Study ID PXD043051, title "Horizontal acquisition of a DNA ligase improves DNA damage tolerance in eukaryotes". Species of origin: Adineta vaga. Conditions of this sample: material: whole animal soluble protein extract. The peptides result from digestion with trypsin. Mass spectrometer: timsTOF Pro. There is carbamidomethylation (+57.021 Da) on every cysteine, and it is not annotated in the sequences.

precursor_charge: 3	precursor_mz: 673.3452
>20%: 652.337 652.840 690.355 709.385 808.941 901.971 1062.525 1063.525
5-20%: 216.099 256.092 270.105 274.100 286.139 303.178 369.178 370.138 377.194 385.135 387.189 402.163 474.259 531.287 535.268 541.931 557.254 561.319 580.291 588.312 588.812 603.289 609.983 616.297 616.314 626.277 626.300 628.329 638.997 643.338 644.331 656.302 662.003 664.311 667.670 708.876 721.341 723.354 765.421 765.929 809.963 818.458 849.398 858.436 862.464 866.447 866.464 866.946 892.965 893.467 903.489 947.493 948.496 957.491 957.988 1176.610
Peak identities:
377.194	y(3) +AMR
561.319	y(5) +LA
690.355	y(6) +E
818.458	y(7) +K
947.493	y(8) +E
474.259	y(8)^2
1062.525	y(9) +D
588.312	y(10)^2 +I
652.337	y(11)^2 +Q
708.876	y(12)^2 +L
765.421	y(13)^2 +L
808.941	y(14)^2 +S
866.447	y(15)^2 +D
901.971	y(16)^2 +A
644.331	y(17)^3 +Q
216.099	b(2) +SQ
402.163	b(4) +AD
643.338	y(11)-H2O^2
892.965	y(16)-H2O^2
893.467	y(16)-NH3^2
957.491	y(17)-NH3^2
270.105	b(3)-NH3
385.135	b(4)-NH3
667.670	precursor-NH3^3
369.178	internal-EKE-H2O
387.189	internal-EKE
588.812	y(10)^2+i
957.988	y(17)-NH3^2+i
1063.525	y(9)+i
Peptide matches:
#1 SQADSLLQIDEKELAAMR [secure, 99%]
PTMs: none
Chemical formula: C84H144N24O31S
Precursor mass error: -0.6 ppm
Share of listed intensity explained: 55%
Backbone bonds with an ion: 14 of 17
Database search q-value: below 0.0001
Measured neutral mass: 2017.014 Da
Residues whose order the peaks leave open: L14-A15, A16-R18